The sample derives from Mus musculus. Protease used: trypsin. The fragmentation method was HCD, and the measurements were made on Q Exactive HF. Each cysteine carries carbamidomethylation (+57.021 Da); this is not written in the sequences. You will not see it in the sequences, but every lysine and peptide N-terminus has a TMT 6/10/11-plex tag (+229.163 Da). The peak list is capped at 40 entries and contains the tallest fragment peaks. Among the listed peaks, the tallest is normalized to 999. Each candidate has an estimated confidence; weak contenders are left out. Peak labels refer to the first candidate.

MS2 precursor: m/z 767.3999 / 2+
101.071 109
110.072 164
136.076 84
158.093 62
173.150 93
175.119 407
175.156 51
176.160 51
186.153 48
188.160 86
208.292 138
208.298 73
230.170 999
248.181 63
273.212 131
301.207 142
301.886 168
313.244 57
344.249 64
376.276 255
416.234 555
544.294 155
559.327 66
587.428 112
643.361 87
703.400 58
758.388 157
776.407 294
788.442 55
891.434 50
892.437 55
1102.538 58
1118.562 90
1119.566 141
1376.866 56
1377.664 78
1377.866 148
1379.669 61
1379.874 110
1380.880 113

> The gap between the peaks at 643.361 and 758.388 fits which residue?
Delta = 115.027; match: aspartate (D) (residue mass 115.027).

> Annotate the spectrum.
175.119,y1 +R
776.407,y6
891.434,y7 +D
1118.562,y9 +QV
301.207,b1 +A
416.234,b2 +D
544.294,b3 +Q
643.361,b4 +V
758.388,b5 +D
158.093,y1-NH3
273.212,a1
101.071,immonium Q
230.170,tag ion
892.437,y7 isotope

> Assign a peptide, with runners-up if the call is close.
1. ADQVDTQQLMR (prob. 0.99)

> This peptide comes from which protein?
EH domain-containing protein 4 (Ehd4, Q9EQP2), residues 224 to 234.

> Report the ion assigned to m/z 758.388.
The ion b5 accounts for m/z 758.388: the first 5 residues (ADQVD), charge 1+.

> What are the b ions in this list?
b1, b2, b3, b4 and b5.